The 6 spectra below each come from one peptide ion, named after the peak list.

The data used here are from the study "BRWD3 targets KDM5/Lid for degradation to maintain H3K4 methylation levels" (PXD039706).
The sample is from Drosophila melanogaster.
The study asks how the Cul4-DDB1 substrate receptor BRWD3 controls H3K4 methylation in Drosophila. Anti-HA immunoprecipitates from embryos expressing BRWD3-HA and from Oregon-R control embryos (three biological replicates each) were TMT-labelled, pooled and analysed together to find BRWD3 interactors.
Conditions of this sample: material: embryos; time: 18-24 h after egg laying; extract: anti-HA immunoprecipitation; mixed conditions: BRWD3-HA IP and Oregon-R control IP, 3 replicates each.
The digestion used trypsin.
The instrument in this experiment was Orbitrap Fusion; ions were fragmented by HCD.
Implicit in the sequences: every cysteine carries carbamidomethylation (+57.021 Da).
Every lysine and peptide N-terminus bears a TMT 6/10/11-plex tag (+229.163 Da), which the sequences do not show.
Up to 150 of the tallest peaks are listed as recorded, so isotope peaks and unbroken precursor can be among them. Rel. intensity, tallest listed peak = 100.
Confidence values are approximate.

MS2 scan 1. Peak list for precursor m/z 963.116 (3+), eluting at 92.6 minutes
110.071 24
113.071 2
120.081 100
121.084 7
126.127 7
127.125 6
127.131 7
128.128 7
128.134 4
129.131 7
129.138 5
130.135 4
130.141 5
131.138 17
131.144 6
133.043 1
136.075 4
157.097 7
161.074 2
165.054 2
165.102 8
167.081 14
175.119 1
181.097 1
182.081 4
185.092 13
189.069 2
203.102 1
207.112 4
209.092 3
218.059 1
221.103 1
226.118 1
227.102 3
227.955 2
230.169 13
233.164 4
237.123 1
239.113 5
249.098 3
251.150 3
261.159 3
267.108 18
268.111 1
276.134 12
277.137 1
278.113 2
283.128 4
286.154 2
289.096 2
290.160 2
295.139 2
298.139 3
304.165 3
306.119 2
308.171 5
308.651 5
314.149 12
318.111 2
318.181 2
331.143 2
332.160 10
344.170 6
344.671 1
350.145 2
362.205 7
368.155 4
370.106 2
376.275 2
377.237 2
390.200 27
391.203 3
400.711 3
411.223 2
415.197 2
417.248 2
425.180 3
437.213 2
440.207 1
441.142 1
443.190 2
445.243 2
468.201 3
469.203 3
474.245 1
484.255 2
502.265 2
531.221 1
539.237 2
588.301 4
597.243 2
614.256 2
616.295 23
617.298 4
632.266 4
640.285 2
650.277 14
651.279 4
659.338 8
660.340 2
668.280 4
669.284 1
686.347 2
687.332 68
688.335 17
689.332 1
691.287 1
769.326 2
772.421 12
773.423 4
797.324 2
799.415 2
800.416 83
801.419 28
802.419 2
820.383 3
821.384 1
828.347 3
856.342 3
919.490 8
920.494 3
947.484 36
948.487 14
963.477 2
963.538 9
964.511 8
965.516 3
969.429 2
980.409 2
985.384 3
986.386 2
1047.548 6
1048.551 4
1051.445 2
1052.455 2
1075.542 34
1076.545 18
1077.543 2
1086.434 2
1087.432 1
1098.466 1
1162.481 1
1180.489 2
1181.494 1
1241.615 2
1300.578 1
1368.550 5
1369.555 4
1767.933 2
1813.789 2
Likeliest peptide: CPEALFQPSFLGMEACGIHETTY
Estimated probability: 0.99
Ion assignments: 182.081 (y1), 283.128 (y2), 650.277 (y5), 820.383 (y7), 980.409 (y8), 1051.445 (y9), 1180.489 (y10), 1368.550 (y12), 390.200 (b1), 616.295 (b3), 687.332 (b4), 800.416 (b5), 947.484 (b6), 1075.542 (b7), 632.266 (y5-H2O), 1162.481 (y10-H2O), 1241.615 (b9-H2O), 362.205 (a1), 588.301 (a3), 659.338 (a4), 772.421 (a5), 919.490 (a6), 1047.548 (a7), 157.097 (internal-PS-CO), 161.074 (internal-GM-CO), 167.081 (internal-PS-H2O), 185.092 (internal-PS), 189.069 (internal-GM), 203.102 (internal-TT), 209.092 (internal-PE-H2O), 218.059 (internal-CG), 226.118 (internal-QP), 227.102 (internal-PE), 233.164 (internal-LF-CO), 239.113 (internal-HE-CO), 249.098 (internal-HE-H2O), 251.150 (internal-IH), 261.159 (internal-LF), 267.108 (internal-HE), 276.134 (internal-FQ), 289.096 (internal-ACG), 298.139 (internal-PEA), 308.171 (internal-GIH), 314.149 (internal-PSF-H2O), 318.111 (internal-GME), 318.181 (internal-FLG), 331.143 (internal-CGI), 332.160 (internal-PSF), 350.145 (internal-HET-H2O), 368.155 (internal-HET), 411.223 (internal-PEAL), 437.213 (internal-GIHE), 445.243 (internal-PSFL), 468.201 (internal-CGIH), 469.203 (internal-HETT), 502.265 (internal-PSFLG), 686.347 (internal-PEALFQ), 110.071 (imm. H), 120.081 (imm. F), 133.043 (imm. C(cam)), 136.075 (imm. Y), 230.169 (whole tag), 126.127 (reporter ion), 127.125 (reporter ion), 127.131 (reporter ion), 128.128 (reporter ion), 128.134 (reporter ion), 129.131 (reporter ion), 129.138 (reporter ion), 130.135 (reporter ion), 130.141 (reporter ion), 131.138 (reporter ion), 131.144 (reporter ion), 121.084 (imm. F M+1), 268.111 (internal-HE M+1), 277.137 (internal-FQ M+1), 391.203 (b1 M+1), 617.298 (b3 M+1), 651.279 (y5 M+1), 660.340 (a4 M+1), 688.335 (b4 M+1), 689.332 (b4 M+2), 773.423 (a5 M+1), 801.419 (b5 M+1), 802.419 (b5 M+2), 821.384 (y7 M+1), 920.494 (a6 M+1), 948.487 (b6 M+1), 1048.551 (a7 M+1), 1052.455 (y9 M+1), 1076.545 (b7 M+1), 1077.543 (b7 M+2), 1181.494 (y10 M+1), 1369.555 (y12 M+1)

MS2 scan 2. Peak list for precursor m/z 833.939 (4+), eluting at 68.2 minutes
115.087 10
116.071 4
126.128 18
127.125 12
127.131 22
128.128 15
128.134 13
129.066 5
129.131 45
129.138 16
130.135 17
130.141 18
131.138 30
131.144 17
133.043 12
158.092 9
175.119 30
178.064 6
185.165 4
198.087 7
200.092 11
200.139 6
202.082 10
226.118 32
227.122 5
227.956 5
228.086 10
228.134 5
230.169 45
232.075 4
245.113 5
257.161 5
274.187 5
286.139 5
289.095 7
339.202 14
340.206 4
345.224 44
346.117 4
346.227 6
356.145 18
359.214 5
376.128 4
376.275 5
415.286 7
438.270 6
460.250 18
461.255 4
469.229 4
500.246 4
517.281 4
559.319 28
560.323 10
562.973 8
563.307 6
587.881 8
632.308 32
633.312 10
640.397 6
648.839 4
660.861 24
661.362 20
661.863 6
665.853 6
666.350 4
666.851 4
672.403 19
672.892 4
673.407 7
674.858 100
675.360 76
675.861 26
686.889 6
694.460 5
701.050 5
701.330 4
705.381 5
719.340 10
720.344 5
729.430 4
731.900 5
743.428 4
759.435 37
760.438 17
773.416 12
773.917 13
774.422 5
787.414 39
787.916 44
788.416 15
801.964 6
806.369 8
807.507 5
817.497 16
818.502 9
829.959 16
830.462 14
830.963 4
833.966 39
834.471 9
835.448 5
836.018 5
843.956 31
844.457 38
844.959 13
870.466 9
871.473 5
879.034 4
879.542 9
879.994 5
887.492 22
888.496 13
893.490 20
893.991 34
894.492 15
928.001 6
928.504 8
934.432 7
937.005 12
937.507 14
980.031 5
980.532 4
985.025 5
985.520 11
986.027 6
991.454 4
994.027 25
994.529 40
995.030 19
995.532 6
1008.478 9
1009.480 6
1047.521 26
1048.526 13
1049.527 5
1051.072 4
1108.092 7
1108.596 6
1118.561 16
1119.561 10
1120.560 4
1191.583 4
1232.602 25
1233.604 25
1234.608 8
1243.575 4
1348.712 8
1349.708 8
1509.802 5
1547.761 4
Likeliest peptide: EGTDSSQGKPQLVSNINACQSIVDAVR as its M+1 isotope
Estimated probability: 0.95
Ion assignments: 175.119 (y1), 274.187 (y2), 345.224 (y3), 460.250 (y4), 559.319 (y5), 672.403 (y6), 759.435 (y7), 887.492 (y8), 1047.521 (y9), 1118.561 (y10), 1232.602 (y11), 359.214 (b1), 517.281 (b3), 632.308 (b4), 719.340 (b5), 806.369 (b6), 934.432 (b7), 991.454 (b8), 1348.712 (b9), 674.858 (b9++), 787.414 (b11++), 843.956 (b12++), 893.490 (b13++), 937.005 (b14++), 994.027 (b15++), 158.092 (y1-NH3), 257.161 (y2-NH3), 870.466 (y8-NH3), 701.330 (b5-H2O), 665.853 (b9-H2O++), 928.001 (b14-H2O++), 985.025 (b15-H2O++), 985.520 (b15-NH3++), 200.139 (internal-NI-CO), 202.082 (internal-SN), 226.118 (internal-PQ), 228.134 (internal-NI), 232.075 (internal-AC), 286.139 (internal-VDA), 289.095 (internal-CQ), 339.202 (internal-PQL), 346.117 (internal-NAC), 376.128 (internal-CQS), 415.286 (internal-GK), 438.270 (internal-PQLV), 640.397 (internal-QGKP), 133.043 (imm. C(cam)), 230.169 (whole tag), 126.128 (reporter ion), 127.125 (reporter ion), 127.131 (reporter ion), 128.128 (reporter ion), 128.134 (reporter ion), 129.131 (reporter ion), 129.138 (reporter ion), 130.135 (reporter ion), 130.141 (reporter ion), 131.138 (reporter ion), 131.144 (reporter ion), 227.122 (internal-PQ M+1), 340.206 (internal-PQL M+1), 346.227 (y3 M+1), 461.255 (y4 M+1), 560.323 (y5 M+1), 633.312 (b4 M+1), 666.350 (b9-H2O++ M+1), 666.851 (b9-H2O++ M+2), 673.407 (y6 M+1), 675.360 (b9++ M+1), 675.861 (b9++ M+2), 720.344 (b5 M+1), 760.438 (y7 M+1), 787.916 (b11++ M+1), 788.416 (b11++ M+2), 844.457 (b12++ M+1), 844.959 (b12++ M+2), 871.473 (y8-NH3 M+1), 888.496 (y8 M+1), 893.991 (b13++ M+1), 894.492 (b13++ M+2), 928.504 (b14-H2O++ M+1), 937.507 (b14++ M+1), 986.027 (b15-NH3++ M+1), 994.529 (b15++ M+1), 995.030 (b15++ M+2), 995.532 (b15++ M+3), 1048.526 (y9 M+1), 1049.527 (y9 M+2), 1119.561 (y10 M+1), 1120.560 (y10 M+2), 1233.604 (y11 M+1), 1234.608 (y11 M+2), 1349.708 (b9 M+1)

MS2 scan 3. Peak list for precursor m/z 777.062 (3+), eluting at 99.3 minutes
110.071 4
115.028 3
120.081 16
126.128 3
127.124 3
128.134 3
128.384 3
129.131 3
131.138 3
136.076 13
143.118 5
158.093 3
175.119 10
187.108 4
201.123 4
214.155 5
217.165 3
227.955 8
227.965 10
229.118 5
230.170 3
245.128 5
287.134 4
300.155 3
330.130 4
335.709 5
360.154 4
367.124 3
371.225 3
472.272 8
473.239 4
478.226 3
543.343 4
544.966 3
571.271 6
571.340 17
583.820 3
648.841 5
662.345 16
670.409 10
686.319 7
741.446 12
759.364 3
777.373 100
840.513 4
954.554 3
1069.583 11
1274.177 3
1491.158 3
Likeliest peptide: GANVVAVNDPFIDVNYMVY
Estimated probability: 0.90
Ion assignments: 472.272 (b3), 571.340 (b4), 670.409 (b5), 741.446 (b6), 840.513 (b7), 954.554 (b8), 1069.583 (b9), 543.343 (a4), 360.154 (internal-DPF), 473.239 (internal-DPFI), 120.081 (imm. F), 136.076 (imm. Y), 230.170 (whole tag), 126.128 (reporter ion), 127.124 (reporter ion), 128.134 (reporter ion), 129.131 (reporter ion), 131.138 (reporter ion)

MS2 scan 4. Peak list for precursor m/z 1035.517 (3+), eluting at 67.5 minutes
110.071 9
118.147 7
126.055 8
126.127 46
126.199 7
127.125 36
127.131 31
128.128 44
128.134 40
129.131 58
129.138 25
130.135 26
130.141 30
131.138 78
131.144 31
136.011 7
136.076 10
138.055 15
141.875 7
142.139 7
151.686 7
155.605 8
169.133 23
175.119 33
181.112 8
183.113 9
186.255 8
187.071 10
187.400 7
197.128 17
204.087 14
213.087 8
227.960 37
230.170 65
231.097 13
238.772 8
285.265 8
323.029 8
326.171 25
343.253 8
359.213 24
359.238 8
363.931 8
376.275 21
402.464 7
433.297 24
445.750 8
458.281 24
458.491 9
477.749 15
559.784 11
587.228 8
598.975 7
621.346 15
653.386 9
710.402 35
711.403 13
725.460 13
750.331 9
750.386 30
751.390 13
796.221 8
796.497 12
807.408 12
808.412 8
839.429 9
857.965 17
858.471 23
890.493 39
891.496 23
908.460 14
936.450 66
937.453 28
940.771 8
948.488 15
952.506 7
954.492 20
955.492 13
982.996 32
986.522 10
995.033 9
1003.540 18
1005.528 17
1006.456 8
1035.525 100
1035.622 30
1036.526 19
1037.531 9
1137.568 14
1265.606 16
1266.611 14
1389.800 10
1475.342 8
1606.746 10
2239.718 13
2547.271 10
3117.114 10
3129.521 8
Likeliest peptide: EVYEGEVTELTPVETENPM[Oxidation]GGYGK as its M+2 isotope
Estimated probability: 0.90
Also possible: EVYEGEVTELTPVETENP[Oxidation]MGGYGK as its M+2 isotope (confidence 0.05)
Too few site-determining ions to place the modification firmly.
Ion assignments, taking the likeliest candidate: 376.275 (y1), 433.297 (y2), 653.386 (y4), 710.402 (y5), 954.492 (y7), 477.749 (y7++), 359.213 (b1), 458.281 (b2), 621.346 (b3), 750.386 (b4), 807.408 (b5), 936.450 (b6), 1265.606 (b9), 890.493 (y7-CH4SO), 445.750 (y7-CH4SO++), 908.460 (a6), 326.171 (internal-PVE), 136.076 (imm. Y), 230.170 (whole tag), 126.127 (reporter ion), 127.125 (reporter ion), 127.131 (reporter ion), 128.128 (reporter ion), 128.134 (reporter ion), 129.131 (reporter ion), 129.138 (reporter ion), 130.135 (reporter ion), 130.141 (reporter ion), 131.138 (reporter ion), 131.144 (reporter ion), 711.403 (y5 M+1), 751.390 (b4 M+1), 808.412 (b5 M+1), 891.496 (y7-CH4SO M+1), 937.453 (b6 M+1), 955.492 (y7 M+1), 1266.611 (b9 M+1)

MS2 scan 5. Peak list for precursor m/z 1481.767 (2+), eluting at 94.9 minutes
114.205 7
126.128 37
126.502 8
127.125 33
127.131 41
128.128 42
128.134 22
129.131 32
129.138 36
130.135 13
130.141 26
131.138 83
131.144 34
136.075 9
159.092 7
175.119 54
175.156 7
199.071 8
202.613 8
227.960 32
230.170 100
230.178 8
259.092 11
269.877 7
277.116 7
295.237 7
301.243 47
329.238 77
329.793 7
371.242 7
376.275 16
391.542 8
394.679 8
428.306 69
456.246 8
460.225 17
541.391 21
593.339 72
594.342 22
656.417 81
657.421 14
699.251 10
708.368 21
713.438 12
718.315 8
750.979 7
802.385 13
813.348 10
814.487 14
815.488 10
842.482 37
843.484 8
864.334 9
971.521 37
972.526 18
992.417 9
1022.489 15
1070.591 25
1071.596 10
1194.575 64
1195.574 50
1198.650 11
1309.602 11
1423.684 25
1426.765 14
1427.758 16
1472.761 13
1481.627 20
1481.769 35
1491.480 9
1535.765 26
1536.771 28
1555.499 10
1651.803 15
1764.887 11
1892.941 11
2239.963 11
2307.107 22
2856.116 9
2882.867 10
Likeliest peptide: VVLDGEEVQIDILDTAGQEDYAAIR as its M+1 isotope
Estimated probability: 0.99
Ion assignments: 175.119 (y1), 593.339 (y5), 708.368 (y6), 1022.489 (y9), 1194.575 (y11), 1309.602 (y12), 1535.765 (y14), 329.238 (b1), 428.306 (b2), 541.391 (b3), 656.417 (b4), 713.438 (b5), 842.482 (b6), 971.521 (b7), 1070.591 (b8), 1198.650 (b9), 1426.765 (b11), 301.243 (a1), 814.487 (a6), 1472.761 (precursor-NH3++), 259.092 (internal-EE), 456.246 (internal-VQID), 136.075 (imm. Y), 230.170 (whole tag), 126.128 (reporter ion), 127.125 (reporter ion), 127.131 (reporter ion), 128.128 (reporter ion), 128.134 (reporter ion), 129.131 (reporter ion), 129.138 (reporter ion), 130.135 (reporter ion), 130.141 (reporter ion), 131.138 (reporter ion), 131.144 (reporter ion), 594.342 (y5 M+1), 657.421 (b4 M+1), 815.488 (a6 M+1), 843.484 (b6 M+1), 972.526 (b7 M+1), 1071.596 (b8 M+1), 1195.574 (y11 M+1), 1427.758 (b11 M+1), 1536.771 (y14 M+1)

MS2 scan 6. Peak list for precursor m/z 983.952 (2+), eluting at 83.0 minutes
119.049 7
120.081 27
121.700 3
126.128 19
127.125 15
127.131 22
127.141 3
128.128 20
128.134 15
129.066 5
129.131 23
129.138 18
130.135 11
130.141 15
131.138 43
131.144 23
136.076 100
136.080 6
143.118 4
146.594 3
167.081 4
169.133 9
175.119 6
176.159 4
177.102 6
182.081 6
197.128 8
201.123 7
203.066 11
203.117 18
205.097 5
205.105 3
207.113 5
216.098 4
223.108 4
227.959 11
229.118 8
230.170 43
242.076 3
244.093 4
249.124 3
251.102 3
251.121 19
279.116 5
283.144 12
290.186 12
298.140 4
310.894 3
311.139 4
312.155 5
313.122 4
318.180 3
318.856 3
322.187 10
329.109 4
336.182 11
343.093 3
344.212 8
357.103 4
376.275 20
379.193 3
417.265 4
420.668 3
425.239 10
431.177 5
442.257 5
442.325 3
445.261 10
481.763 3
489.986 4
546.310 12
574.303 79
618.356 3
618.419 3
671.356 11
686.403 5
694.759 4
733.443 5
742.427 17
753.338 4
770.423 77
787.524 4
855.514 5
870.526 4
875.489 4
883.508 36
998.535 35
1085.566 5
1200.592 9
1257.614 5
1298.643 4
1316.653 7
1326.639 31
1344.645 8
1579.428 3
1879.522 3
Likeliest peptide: NTEPVLDSDGSYFMY
Estimated probability: 0.99
Ion assignments: 182.081 (y1), 313.122 (y2), 344.212 (b1), 445.261 (b2), 574.303 (b3), 671.356 (b4), 770.423 (b5), 883.508 (b6), 998.535 (b7), 1085.566 (b8), 1200.592 (b9), 1257.614 (b10), 1344.645 (b11), 1326.639 (b11-H2O), 417.265 (a2), 546.310 (a3), 742.427 (a5), 855.514 (a6), 1316.653 (a11), 169.133 (internal-PV-CO), 197.128 (internal-PV), 201.123 (internal-LD-CO), 203.066 (internal-DS), 223.108 (internal-SY-CO), 229.118 (internal-LD), 251.102 (internal-SY), 251.121 (internal-FM-CO), 279.116 (internal-FM), 283.144 (internal-YF-CO), 311.139 (internal-YF), 425.239 (internal-PVLD), 431.177 (internal-LDSD), 120.081 (imm. F), 136.076 (imm. Y), 230.170 (whole tag), 126.128 (reporter ion), 127.125 (reporter ion), 127.131 (reporter ion), 128.128 (reporter ion), 128.134 (reporter ion), 129.131 (reporter ion), 129.138 (reporter ion), 130.135 (reporter ion), 130.141 (reporter ion), 131.138 (reporter ion), 131.144 (reporter ion)